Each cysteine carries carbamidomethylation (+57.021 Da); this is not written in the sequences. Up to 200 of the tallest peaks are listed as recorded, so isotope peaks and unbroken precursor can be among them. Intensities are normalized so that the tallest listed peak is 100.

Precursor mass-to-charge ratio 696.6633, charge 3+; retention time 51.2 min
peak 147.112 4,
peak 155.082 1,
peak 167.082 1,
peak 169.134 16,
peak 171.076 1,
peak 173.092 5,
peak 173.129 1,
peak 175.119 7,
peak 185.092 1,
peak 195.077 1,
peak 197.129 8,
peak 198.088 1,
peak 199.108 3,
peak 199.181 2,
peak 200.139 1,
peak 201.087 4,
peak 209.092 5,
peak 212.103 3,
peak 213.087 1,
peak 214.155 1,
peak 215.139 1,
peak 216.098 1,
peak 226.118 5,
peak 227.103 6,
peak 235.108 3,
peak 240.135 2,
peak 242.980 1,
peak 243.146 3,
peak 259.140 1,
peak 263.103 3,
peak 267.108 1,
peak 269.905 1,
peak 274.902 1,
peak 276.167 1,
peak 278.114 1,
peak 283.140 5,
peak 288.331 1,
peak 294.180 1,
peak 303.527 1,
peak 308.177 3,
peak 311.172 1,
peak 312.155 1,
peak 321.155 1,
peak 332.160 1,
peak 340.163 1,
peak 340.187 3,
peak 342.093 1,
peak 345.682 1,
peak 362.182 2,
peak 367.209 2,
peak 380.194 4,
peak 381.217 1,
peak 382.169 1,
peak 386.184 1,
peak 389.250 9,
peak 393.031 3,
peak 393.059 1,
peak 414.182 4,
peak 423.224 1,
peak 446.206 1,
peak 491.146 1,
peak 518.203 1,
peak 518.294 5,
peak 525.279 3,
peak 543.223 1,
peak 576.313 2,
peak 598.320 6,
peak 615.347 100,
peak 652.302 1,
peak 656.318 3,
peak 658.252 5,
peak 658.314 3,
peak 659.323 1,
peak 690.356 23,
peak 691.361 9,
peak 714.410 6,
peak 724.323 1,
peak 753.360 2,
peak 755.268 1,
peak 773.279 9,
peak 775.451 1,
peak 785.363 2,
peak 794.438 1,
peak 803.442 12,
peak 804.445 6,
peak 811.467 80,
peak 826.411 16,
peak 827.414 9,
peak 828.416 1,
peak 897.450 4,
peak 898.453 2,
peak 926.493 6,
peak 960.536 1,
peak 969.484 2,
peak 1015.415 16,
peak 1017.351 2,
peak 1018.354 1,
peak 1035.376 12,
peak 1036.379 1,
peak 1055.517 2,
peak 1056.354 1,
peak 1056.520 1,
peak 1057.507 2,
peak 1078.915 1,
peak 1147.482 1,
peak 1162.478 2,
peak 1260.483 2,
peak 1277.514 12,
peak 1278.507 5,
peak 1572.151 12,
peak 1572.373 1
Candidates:
1. NKPNAMEDDFDPVPEITR - 99%
Elemental formula: C89H138N24O32S
Theoretical neutral mass: 2086.9630 Da
Precursor mass error: +2.4 ppm
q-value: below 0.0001
Organism: Schistosoma mansoni
Observed mass: 2086.968 Da
Residues whose order the peaks leave open: N1-K2, P3-A5
Ions assigned: int(PV-CO) at 169.134 | y1 at 175.119 | int(DP-CO) at 185.092 | int(PV) at 197.129 | int(PE-CO) at 199.108 | int(PE-H2O) at 209.092 | int(PN) at 212.103 | int(DP) at 213.087 | int(IT) at 215.139 | b2-NH3 at 226.118 | int(PE) at 227.103 | int(DF-CO) at 235.108 | b2 at 243.146 | y2-NH3 at 259.140 | int(DF) at 263.103 | y2 at 276.167 | int(PNA) at 283.140 | int(PVP) at 294.180 | y5++ at 308.177 | int(DPV) at 312.155 | int(PEI) at 340.187 | y3 at 389.250 | int(PNAM) at 414.182 | int(PVPE) at 423.224 | int(MEDD) at 491.146 | y4 at 518.294 | b5 at 525.279 | int(PNAME) at 543.223 | y5-NH3 at 598.320 | y5 at 615.347 | b6 at 656.318 | int(PNAMED) at 658.252 | y6 at 714.410 | b7 at 785.363 | y7-NH3 at 794.438 | y7 at 811.467 | y8 at 926.493 | b9 at 1015.415 | b10 at 1162.478 | b11-NH3 at 1260.483 | b11 at 1277.514 | b11 isotope at 1278.507
Probably co-isolated: HELPVNLVGASAAPAYNYAK [z=3] - y1 at 147.112 | b2 at 267.108 | b3 at 380.194 | b5 at 576.313 | b6 at 690.356 | b7 at 803.442 | y7 at 826.411 | y8 at 897.450 | y10 at 1055.517

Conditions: Taxon: Schistosoma mansoni. Experimental condition: material: esophageal fragment; time: adult, 45 days after mouse infection. Digestion was done with trypsin.